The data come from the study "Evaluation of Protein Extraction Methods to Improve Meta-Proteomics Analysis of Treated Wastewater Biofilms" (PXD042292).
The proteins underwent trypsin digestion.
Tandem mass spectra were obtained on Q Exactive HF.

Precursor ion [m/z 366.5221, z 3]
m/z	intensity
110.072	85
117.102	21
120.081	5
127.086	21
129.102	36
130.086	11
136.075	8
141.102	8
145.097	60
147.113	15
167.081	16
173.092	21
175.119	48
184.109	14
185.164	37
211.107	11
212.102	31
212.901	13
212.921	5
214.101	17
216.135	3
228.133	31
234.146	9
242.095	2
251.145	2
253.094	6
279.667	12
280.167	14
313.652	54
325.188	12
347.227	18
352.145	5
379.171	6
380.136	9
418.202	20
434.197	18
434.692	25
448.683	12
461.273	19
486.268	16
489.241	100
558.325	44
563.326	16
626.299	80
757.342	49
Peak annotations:
y1 +R: 175.12
y3 +NE: 418.20
y4 +A: 489.24
y5 +H: 626.30
y5 2+: 313.65
y6 +M: 757.34
y6 2+: 379.17
y7-H2O 2+: 434.20
y7-NH3 2+: 434.69
a2: 185.16
int. VQ: 228.13
imm(H): 110.07
Sequence: IVQMHANER - 99%
Formula: C45H76N16O14S; Monoisotopic mass: 1096.5448 Da; Explained intensity: 52%; Precursor neutral mass: 1096.544 Da; Order taken from the database: I1-Q3, N7-E8